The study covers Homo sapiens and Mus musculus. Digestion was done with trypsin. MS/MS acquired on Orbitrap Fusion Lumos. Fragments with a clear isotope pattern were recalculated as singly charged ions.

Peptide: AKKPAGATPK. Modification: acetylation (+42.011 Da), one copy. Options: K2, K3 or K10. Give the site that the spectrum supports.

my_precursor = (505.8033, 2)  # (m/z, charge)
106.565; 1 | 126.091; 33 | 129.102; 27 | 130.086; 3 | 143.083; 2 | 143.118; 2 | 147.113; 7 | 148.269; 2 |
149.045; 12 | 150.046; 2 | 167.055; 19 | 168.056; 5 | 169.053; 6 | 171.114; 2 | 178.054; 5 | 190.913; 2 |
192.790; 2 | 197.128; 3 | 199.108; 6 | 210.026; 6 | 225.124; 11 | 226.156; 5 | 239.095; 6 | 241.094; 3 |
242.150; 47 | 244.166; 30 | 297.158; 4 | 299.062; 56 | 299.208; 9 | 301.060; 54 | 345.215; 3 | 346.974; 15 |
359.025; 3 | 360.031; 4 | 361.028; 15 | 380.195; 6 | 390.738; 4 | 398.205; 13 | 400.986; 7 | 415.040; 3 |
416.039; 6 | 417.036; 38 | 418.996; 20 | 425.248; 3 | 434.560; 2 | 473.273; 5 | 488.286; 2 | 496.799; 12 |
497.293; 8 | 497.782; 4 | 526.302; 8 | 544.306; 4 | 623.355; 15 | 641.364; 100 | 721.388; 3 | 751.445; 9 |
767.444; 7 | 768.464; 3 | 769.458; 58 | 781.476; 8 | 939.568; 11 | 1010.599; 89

A modification at K2 accounts for b2 at 242.150 and y8 at 769.458, whereas one at K3 does not. On the basis of b2 at 242.150, y7 at 641.364 and y8 at 769.458, the site that fits is K2, not K10. Result: site K2, AK[Acetyl]KPAGATPK.

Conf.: 0.90
Peak assignments: 126.091 is Imm-K(ac)-NH3 | 129.102 is y1-H2O | 130.086 is y1-NH3 | 143.118 is Imm-K(ac) | 147.113 is y1 | 225.124 is b2-NH3 | 226.156 is y2-H2O | 242.150 is b2 | 244.166 is y2 | 297.158 is internal-PAGA | 345.215 is y3 | 398.205 is internal-PAGAT | 473.273 is y5 | 496.799 is precursor-H2O(2+) | 497.293 is precursor-NH3(2+) | 526.302 is y6-H2O | 544.306 is y6 | 623.355 is y7-H2O | 641.364 is y7 | 751.445 is y8-H2O | 767.444 is b8 | 769.458 is y8 | 939.568 is y9 | 1010.599 is precursor